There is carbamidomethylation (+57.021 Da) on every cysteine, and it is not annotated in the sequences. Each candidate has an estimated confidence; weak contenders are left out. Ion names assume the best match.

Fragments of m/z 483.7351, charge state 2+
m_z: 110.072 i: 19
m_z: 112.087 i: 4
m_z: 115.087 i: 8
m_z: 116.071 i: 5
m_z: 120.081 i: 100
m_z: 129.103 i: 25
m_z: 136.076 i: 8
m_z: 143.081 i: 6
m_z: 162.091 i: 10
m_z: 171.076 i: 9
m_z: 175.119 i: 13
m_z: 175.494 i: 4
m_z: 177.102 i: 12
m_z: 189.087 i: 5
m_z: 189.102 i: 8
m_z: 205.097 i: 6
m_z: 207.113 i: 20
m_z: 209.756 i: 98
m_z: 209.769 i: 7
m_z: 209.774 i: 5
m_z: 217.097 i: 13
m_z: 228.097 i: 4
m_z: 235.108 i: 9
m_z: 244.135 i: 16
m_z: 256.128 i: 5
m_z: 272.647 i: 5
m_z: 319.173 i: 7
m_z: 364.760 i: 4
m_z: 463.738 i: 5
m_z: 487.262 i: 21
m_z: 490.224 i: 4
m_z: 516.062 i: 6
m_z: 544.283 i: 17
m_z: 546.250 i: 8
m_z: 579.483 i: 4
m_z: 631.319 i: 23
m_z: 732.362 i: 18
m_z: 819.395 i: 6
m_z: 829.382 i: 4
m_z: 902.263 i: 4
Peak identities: {"y1": 175.119, "y3": 319.173, "y5": 487.262, "y5 2+": 244.135, "y6": 544.283, "y6 2+": 272.647, "y7": 631.319, "y8": 732.362, "y9": 819.395, "b2": 235.108, "b2-H2O": 217.097, "a2": 207.113, "int. ST-H2O": 171.076, "int. ST": 189.087, "int. PAS": 256.128, "R-NH3 immonium": 112.087, "F immonium": 120.081}
Call: FSTSGPASGR
Probability correct: 99%
Modifications: none; Molecular formula: C40H63N13O15; Bond coverage: 7 of 9; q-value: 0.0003; Stretches of unproven order: P6-A7, S8-G9

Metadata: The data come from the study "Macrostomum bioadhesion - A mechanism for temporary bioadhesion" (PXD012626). The sample under study is from Macrostomum lignano. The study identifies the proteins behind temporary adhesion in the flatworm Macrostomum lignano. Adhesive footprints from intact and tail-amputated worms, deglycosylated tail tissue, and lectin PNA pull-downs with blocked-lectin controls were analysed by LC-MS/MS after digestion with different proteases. The sample: strain: DV1. The digest was prepared with trypsin. Instrument and fragmentation method: Q Exactive, HCD.